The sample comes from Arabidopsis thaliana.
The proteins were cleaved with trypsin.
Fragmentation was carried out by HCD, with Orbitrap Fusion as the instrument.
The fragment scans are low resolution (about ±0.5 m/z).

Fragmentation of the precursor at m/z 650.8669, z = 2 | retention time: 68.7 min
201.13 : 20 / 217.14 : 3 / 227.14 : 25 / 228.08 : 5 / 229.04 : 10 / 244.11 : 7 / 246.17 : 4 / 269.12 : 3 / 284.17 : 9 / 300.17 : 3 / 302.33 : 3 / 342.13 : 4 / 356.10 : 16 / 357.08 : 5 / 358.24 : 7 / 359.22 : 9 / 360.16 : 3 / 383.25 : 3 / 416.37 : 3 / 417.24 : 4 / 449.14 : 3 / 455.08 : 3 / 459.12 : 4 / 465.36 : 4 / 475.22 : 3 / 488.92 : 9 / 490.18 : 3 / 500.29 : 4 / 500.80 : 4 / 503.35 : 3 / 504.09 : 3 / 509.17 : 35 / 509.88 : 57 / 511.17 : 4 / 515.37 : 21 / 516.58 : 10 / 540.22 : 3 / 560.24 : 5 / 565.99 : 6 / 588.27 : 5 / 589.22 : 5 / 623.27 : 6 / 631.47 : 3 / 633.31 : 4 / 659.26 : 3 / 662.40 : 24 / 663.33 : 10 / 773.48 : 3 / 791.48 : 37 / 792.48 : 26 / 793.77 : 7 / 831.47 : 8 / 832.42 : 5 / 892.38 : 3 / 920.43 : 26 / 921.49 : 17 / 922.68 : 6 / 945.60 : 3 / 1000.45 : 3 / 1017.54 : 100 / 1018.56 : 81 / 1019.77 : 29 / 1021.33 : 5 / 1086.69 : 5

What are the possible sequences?
GLIPEEFGVIAR
Probability correct: 99%

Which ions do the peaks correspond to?
1017.54: y9
1018.56: y9 isotope
791.48: y7
509.17: y9++
920.43: y8
662.40: y6
515.37: y5
921.49: y8 isotope
229.04: y2-NH3
663.33: y6 isotope
284.17: b3
359.22: y3
342.13: y3-NH3
246.17: y2
773.48: y7-H2O
1000.45: y9-NH3

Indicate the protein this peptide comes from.
Protein EXECUTER 1, chloroplastic (EX1, Q93YW0), residues 615 to 626; number of other genes with the same peptide: 2.